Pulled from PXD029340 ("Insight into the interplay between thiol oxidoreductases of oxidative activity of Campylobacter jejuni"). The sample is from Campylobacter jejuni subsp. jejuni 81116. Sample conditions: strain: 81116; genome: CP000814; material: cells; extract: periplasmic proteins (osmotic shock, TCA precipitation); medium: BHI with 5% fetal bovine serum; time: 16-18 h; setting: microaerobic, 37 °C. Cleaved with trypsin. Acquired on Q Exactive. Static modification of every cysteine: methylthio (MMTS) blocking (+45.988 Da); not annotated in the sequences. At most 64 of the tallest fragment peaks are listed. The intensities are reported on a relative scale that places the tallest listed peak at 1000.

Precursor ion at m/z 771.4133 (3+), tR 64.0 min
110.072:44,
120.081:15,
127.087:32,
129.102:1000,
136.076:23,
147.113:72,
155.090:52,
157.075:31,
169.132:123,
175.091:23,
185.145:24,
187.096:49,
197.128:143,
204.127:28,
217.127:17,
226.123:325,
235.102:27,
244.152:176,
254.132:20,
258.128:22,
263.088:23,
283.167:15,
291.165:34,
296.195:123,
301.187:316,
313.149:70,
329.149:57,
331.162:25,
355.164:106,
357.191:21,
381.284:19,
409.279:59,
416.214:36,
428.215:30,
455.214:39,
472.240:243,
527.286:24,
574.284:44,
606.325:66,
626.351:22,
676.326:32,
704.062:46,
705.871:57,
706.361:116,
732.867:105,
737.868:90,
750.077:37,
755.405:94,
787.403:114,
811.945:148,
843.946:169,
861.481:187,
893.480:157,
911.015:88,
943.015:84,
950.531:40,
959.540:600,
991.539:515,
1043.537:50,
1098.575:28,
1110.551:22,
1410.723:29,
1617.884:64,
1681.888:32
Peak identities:
147.113	y(1)
301.187	y(3)
416.214	y(4)
574.284	y(6)
1043.537	y(11)
737.868	y(15)²⁺
787.403	y(16)²⁺
843.946	y(17)²⁺
893.480	y(18)²⁺
943.015	y(19)²⁺
991.539	y(20)²⁺
704.062	y(21)³⁺
331.162	b(3)
428.215	b(4)
527.286	b(5)
626.351	b(6)
129.102	y(1)-H2O
705.871	y(15)-CH4SO²⁺
755.405	y(16)-CH4SO²⁺
811.945	y(17)-CH4SO²⁺
861.481	y(18)-CH4SO²⁺
911.015	y(19)-CH4SO²⁺
959.540	y(20)-CH4SO²⁺
313.149	b(3)-H2O
750.077	precursor-CH4SO³⁺
296.195	int PVV
409.279	int PVVL
Interpretation: SDKPVVLVGAM[Oxidation]RPSTAISADGPK
Estimated confidence: high
Mods: oxidation on M11
Theoretical neutral mass: 2311.2206 Da
Cleavages seen: 12 of 22
Order taken from the database: S1-D2, G9-R12, P13-I17, S18-A19, G21-P22